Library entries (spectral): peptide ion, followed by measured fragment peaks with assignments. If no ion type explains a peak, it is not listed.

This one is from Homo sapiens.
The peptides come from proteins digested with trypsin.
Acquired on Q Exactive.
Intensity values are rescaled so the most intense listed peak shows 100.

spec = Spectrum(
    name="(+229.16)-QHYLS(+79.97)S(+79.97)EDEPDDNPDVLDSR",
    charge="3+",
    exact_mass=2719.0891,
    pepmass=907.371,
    ions=[(110.071, 8, "imm H"), (112.087, 5, "imm R-NH3"), (136.076, 49, "imm Y"), (158.092, 8, "y1-NH3"), (175.119, 22, "y1"), (185.092, 11, "int PD-CO"), (213.087, 20, "int PD"), (230.170, 28, "tag ion"), (245.077, 5, "int ED"), (245.125, 7, "y2-NH3"), (248.147, 7, "b2++"), (262.151, 100, "y2"), (301.129, 5, "int HY"), (312.155, 10, "int PDV"), (328.114, 14, "int PDD"), (329.679, 17, "b3++"), (330.234, 8, "a1"), (358.229, 37, "b1"), (377.179, 10, "y3"), (386.221, 7, "b4++"), (442.157, 9, "int PDDN"), (443.217, 15, "int DVLD"), (467.293, 15, "a2"), (490.263, 7, "y4"), (495.288, 91, "b2"), (589.330, 32, "y5"), (630.356, 17, "a3"), (658.350, 48, "b3"), (704.358, 9, "y6"), (743.441, 6, "a4"), (771.435, 29, "b4"), (801.409, 38, "y7"), (840.454, 4, "b5-H3PO4"), (915.453, 15, "y8"), (1030.480, 7, "y9"), (1242.564, 13, "y11")]
)
Reliability: 0.99

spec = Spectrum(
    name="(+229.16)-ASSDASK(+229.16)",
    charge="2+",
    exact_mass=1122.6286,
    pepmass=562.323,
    ions=[(230.170, 100, "tag ion"), (273.212, 23, "a1"), (301.207, 18, "b1"), (360.244, 4, "a2"), (376.275, 22, "y1"), (388.239, 6, "b2"), (463.307, 9, "y2"), (475.270, 5, "b3"), (534.344, 18, "y3"), (590.297, 29, "b4"), (649.374, 3, "y4"), (661.333, 6, "b5"), (736.405, 3, "y5"), (748.366, 4, "b6"), (823.437, 7, "y6")]
)
Reliability: 0.99

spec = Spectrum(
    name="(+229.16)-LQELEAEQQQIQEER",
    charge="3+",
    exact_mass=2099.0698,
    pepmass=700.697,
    ions=[(158.092, 8, "y1-NH3"), (173.091, 10, "int EA-CO"), (175.119, 44, "y1"), (183.076, 5, "int EA-H2O"), (201.086, 10, "int EA"), (225.123, 5, "int EL-H2O"), (230.169, 38, "tag ion"), (240.097, 36, "int QE-H2O"), (242.149, 10, "int QI"), (243.133, 7, "int EL"), (257.124, 11, "int QQ"), (258.108, 14, "int QE"), (304.160, 27, "y2"), (315.259, 8, "a1"), (343.253, 30, "b1"), (433.203, 10, "y3"), (443.317, 6, "a2"), (471.312, 42, "b2"), (543.251, 5, "y4-H2O"), (544.236, 7, "y4-NH3"), (561.262, 26, "y4"), (572.359, 24, "a3"), (600.354, 100, "b3"), (674.345, 27, "y5"), (685.443, 10, "a4"), (713.438, 44, "b4"), (784.393, 5, "y6-H2O"), (785.381, 10, "y6-NH3"), (802.401, 19, "y6"), (814.485, 10, "a5"), (842.479, 63, "b5"), (913.436, 7, "y7-NH3"), (913.518, 26, "b6"), (930.462, 14, "y7"), (1041.493, 7, "y8-NH3"), (1058.523, 7, "y8")]
)
Reliability: 0.99